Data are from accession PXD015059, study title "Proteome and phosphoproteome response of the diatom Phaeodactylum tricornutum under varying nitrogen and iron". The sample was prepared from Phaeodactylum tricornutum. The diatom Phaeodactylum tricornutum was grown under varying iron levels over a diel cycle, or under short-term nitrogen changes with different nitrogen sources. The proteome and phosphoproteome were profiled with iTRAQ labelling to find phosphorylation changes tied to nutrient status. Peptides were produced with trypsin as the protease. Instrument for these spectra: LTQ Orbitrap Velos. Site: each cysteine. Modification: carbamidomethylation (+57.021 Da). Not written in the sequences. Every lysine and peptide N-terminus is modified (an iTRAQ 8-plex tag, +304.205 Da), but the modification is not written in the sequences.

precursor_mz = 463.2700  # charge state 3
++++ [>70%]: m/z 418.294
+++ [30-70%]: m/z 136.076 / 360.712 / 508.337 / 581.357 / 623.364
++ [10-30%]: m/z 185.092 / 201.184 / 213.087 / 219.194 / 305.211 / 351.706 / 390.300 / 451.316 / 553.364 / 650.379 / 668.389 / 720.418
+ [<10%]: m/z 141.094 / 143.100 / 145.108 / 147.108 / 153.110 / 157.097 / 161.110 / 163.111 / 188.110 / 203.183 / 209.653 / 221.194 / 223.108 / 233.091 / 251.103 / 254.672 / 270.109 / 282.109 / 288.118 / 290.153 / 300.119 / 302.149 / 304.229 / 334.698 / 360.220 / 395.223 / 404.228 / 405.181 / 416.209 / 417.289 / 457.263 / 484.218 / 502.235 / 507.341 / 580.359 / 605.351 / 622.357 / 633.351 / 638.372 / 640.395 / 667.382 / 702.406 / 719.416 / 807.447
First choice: IYSPDGK
Estimated confidence: secure, 99%
Modified residues: only the fixed ones
Formula: C49[13C]14H102N14[15N]2O18
Calculated mass: 1386.7968 Da
Mass error: -6.2 ppm
Share of listed intensity explained: 83%
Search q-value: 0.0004
Taxon: Phaeodactylum tricornutum
Neutral mass: 1386.788 Da
Order not shown by the fragments: none
Fragment ions: 136.076 is immonium Y | 157.097 is int. SP-CO | 185.092 is int. SP | 213.087 is int. PD | 223.108 is int. YS-CO | 233.091 is int. YS-H2O | 251.103 is int. YS | 254.672 is y2++ | 270.109 is int. PDG | 282.109 is int. SPD-H2O | 300.119 is int. SPD | 305.211 is intact tag | 351.706 is y4-H2O++ | 360.712 is y4++ | 390.300 is a1+ | 395.223 is y5-H2O++ | 404.228 is y5++ | 418.294 is b1+ | 451.316 is y1+ | 457.263 is parent-H2O+++ | 508.337 is y2+ | 553.364 is a2+ | 581.357 is b2+ | 605.351 is y3-H2O+ | 623.364 is y3+ | 640.395 is a3+ | 650.379 is b3-H2O+ | 668.389 is b3+ | 702.406 is y4-H2O+ | 720.418 is y4+ | 807.447 is y5+